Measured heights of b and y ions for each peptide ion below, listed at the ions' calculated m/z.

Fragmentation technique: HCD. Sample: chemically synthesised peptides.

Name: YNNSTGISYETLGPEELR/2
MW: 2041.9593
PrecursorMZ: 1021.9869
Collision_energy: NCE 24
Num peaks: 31
175.119 9 y1
278.114 17 b2
288.203 11 y2
392.156 11 b3
417.246 6 y3
479.188 9 b4
580.236 4 b5
637.258 4 b6
643.341 27 y5
700.362 91 y6
750.342 12 b7
782.896 2 y14++
813.446 19 y7
837.374 5 b8
883.434 6 y16++
914.494 32 y8
940.455 2 y17++
1000.437 3 b9
1043.537 26 y9
1129.480 3 b10
1206.600 26 y10
1230.527 3 b11
1293.632 100 y11
1343.611 7 b12
1400.633 3 b13
1406.716 10 y12
1463.738 34 y13
1564.785 15 y14
1651.817 7 y15
1765.860 2 y16
1868.855 1 b17

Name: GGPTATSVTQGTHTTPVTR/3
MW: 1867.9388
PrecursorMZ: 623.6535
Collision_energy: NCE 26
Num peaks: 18
175.119 2 y1
212.103 3 b3
313.151 8 b4
384.188 11 b5
472.288 4 y4
549.289 4 y10++
573.336 3 y5
599.812 19 y11++
649.347 14 y12++
674.383 4 y6
692.863 39 y13++
743.386 100 y14++
778.905 51 y15++
811.442 5 y7
829.429 21 y16++
877.955 3 y17++
969.511 4 y9
1097.570 2 y10

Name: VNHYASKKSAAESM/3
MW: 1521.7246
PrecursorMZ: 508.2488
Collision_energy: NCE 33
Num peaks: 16
150.058 100 y1
214.119 10 b2
237.090 64 y2
351.178 34 b3
514.241 12 b4
543.788 6 b10++
579.307 10 b11++
585.278 11 b5
643.828 25 b12++
655.314 13 y12++
687.344 26 b13++
712.335 7 y13++
723.334 2 y7
800.405 3 b7
928.500 3 b8
1009.498 2 y10

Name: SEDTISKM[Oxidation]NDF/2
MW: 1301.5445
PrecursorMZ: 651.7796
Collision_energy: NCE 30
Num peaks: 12
166.086 18 y1
217.082 100 b2
281.113 6 y2
332.109 42 b3
433.157 42 b4
569.240 12 b10++
670.286 14 y5
757.319 66 y6
870.403 20 y7
971.450 14 y8
1086.477 23 y9
1137.473 6 b10

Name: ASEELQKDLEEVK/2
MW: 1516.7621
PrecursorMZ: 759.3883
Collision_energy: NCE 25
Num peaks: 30
147.113 59 y1
159.076 10 b2
246.181 100 y2
288.119 11 b3
375.224 28 y3
417.162 39 b4
451.217 2 b8++
504.266 19 y4
530.246 28 b5
551.311 14 y9++
572.280 14 b10++
615.832 61 y10++
617.350 50 y5
636.801 37 b11++
658.304 31 b6
680.354 47 y11++
686.336 7 b12++
723.870 37 y12++
732.377 50 y6
786.399 10 b7
860.472 56 y7
901.426 39 b8
988.531 63 y8
1014.510 14 b9
1101.615 38 y9
1143.553 32 b10
1230.658 12 y10
1272.595 77 b11
1359.700 4 y11
1371.664 32 b12

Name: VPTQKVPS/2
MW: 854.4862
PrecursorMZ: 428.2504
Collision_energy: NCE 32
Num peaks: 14
197.128 11 b2
203.103 100 y2
277.668 3 b5++
298.176 2 b3
302.171 5 y3
330.190 4 y6++
378.716 75 y7++
426.235 3 b4
430.266 7 y4
554.330 52 b5
558.325 11 y5
653.398 8 b6
659.372 13 y6
756.425 4 y7

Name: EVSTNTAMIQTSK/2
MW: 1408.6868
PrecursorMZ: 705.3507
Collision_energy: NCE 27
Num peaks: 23
147.113 5 y1
229.118 40 b2
234.145 13 y2
316.150 8 b3
335.193 31 y3
417.198 2 b4
463.251 43 y4
497.255 3 y9++
531.241 4 b5
547.779 4 y10++
576.335 38 y5
591.295 7 y11++
632.289 5 b6
640.829 1 y12++
703.326 2 b7
707.376 59 y6
778.413 72 y7
834.366 2 b8
879.460 63 y8
947.450 2 b9
993.503 57 y9
1094.551 31 y10
1181.583 100 y11

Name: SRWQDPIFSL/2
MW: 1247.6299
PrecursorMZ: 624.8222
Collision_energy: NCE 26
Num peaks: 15
132.102 14 y1
219.134 64 y2
366.202 22 y3
385.683 10 b6++
442.225 8 b7++
515.759 20 b8++
558.278 6 b4
559.275 17 b9++
576.339 6 y5
673.305 29 b5
770.358 11 b6
883.442 100 b7
1005.504 3 y8
1030.510 73 b8
1117.542 8 b9

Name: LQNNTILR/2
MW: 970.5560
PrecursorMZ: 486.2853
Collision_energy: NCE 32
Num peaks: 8
175.119 11 y1
242.150 18 b2
288.203 13 y2
401.287 7 y3
502.335 10 y4
616.378 14 y5
730.421 100 y6
858.479 13 y7

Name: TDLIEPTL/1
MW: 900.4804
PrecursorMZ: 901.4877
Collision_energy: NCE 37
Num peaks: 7
132.102 5 y1
217.082 95 b2
233.150 68 y2
330.166 100 b3
330.202 44 y3
443.250 4 b4
572.293 1 b5

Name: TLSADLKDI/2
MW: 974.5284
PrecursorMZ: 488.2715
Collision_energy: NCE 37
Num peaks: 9
132.102 13 y1
215.139 76 b2
247.129 13 y2
302.171 11 b3
375.224 100 y3
488.308 29 y4
603.335 13 y5
674.372 8 y6
761.404 32 y7

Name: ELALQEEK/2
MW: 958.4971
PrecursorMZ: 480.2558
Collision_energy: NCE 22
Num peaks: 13
147.113 10 y1
243.134 22 b2
276.155 12 y2
314.171 6 b3
323.674 15 y5++
359.193 38 y6++
405.198 36 y3
415.735 4 y7++
427.255 1 b4
533.257 100 y4
646.341 43 y5
717.378 68 y6
830.462 2 y7

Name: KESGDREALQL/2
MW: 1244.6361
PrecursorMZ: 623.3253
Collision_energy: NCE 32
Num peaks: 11
132.102 6 y1
258.145 12 b2
260.160 15 y2
437.207 9 b8++
493.749 31 b9++
557.778 63 b10++
873.406 14 b8
901.474 13 y8
986.490 57 b9
988.506 100 y9
1117.548 61 y10